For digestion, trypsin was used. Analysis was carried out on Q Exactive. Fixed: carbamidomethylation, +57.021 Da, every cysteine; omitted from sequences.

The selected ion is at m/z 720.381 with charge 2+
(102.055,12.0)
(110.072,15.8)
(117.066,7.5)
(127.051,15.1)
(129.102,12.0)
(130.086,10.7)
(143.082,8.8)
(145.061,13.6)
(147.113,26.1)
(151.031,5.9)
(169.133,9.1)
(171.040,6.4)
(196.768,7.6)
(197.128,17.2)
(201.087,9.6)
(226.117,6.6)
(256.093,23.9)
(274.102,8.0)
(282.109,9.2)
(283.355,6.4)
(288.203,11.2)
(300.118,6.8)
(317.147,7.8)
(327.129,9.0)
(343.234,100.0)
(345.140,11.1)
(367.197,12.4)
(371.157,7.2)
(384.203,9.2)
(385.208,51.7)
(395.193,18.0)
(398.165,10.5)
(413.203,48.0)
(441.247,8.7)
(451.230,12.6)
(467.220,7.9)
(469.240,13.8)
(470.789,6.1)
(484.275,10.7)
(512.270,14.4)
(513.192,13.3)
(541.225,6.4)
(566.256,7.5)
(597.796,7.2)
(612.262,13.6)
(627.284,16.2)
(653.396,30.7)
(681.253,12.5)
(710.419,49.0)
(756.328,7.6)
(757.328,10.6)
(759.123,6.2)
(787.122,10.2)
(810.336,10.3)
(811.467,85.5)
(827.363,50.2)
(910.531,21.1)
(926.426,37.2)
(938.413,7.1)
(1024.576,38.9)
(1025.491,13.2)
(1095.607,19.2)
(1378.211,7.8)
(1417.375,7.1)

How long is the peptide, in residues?
The peptide is 16 residues long.

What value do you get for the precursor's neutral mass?
It comes to 1438.747 Da, via (m/z − 1.00728) × 2.

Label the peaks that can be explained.
y3 343.234
y9 811.467
y8 710.419
y11 1024.576
y7 653.396
y1 147.113
b3-H2O 256.093
y10 910.531
y12 1095.607
VP internal 197.128
b2-H2O 127.051
b2 145.061
b7-NH3 612.262
b6-NH3 513.192
y1-H2O 129.102
imm. E 102.055
b4 345.140
y1-NH3 130.086
b5-H2O 398.165
EA internal 201.087
VP-CO internal 169.133
b4-H2O 327.129
AA internal 143.082
b3 274.102
a4 317.147
a2 117.066

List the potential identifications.
GSEAANVTGPGGVPVK
Posterior probability: 99%

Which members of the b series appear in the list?
b2, b3 and b4.

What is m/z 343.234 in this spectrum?
The ion at m/z 343.234 is y3, corresponding to the last 3 residues (PVK), charge 1+.